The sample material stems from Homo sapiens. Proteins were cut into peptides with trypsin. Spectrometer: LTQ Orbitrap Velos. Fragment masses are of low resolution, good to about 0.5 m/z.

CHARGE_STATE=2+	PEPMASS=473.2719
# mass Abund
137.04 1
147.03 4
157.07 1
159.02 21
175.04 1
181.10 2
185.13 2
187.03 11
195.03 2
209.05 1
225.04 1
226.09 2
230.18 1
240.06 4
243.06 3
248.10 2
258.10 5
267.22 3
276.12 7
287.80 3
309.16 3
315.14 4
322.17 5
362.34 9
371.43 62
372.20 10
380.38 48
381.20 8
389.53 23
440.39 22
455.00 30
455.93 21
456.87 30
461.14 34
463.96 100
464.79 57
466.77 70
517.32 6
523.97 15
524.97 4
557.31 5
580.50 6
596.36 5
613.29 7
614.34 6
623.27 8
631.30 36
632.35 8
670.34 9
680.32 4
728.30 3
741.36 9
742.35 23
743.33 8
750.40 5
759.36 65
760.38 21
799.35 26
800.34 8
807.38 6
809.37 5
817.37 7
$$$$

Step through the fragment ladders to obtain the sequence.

Given a precursor m/z of 473.2719 and a charge of 2+, the neutral mass equals 944.529 Da.

We read the y series from the C-terminus, starting from water plus a proton (19.018):
y1 147.03: +128.01 = K/Q
y2 276.12: +129.09 = E
y4 517.32: +241.20 = a gap that fits K/Q + L/I (order open)
y5 631.30: +113.98 = N
y6 759.36: +128.06 = K/Q
Step from the final y ion to the whole peptide (MH+): 186.18 = a gap that fits W, or A + D, or E + G, or S + V (order open)

Take a proton (1.007) as the start and read the b series from the N-terminus:
b ion 187.03: +186.02 = a gap that fits W, or A + D, or E + G, or S + V (order open)
b ion 315.14: +128.11 = K/Q
b ion 557.31: +242.17 = a gap that fits E + L/I, or K/Q + N (order open)
b ion 670.34: +113.03 = L/I
b ion 799.35: +129.01 = E
Last b -> MH+ - H2O (whole peptide): 128.18 = K/Q

Between the cleavages of b 557.31 and y 517.32, by the precursor mass: 128.09 = K/Q

That gives [186.02](K/Q)N(K/Q)LE(K/Q); these steps do not settle the rest. Read L as L or I.

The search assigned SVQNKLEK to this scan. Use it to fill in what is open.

186.02 = SV (calculated 186.100)
Calculated mass 944.529 Da; observed 944.529 Da.

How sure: 0.99
Peak assignments: 463.96 (precursor-18^2+); 759.36 (y6); 380.38 (y6^2+); 631.30 (y5); 799.35 (b7); 742.35 (y6-17); 159.02 (a2); 760.38 (y6 isotope); 187.03 (b2); 670.34 (b6); 741.36 (y6-18); 632.35 (y5 isotope); 743.33 (y6-17 isotope); 800.34 (b7 isotope); 276.12 (y2); 613.29 (y5-18); 517.32 (y4); 258.10 (y2-18); 557.31 (b5); 147.03 (y1); 315.14 (b3)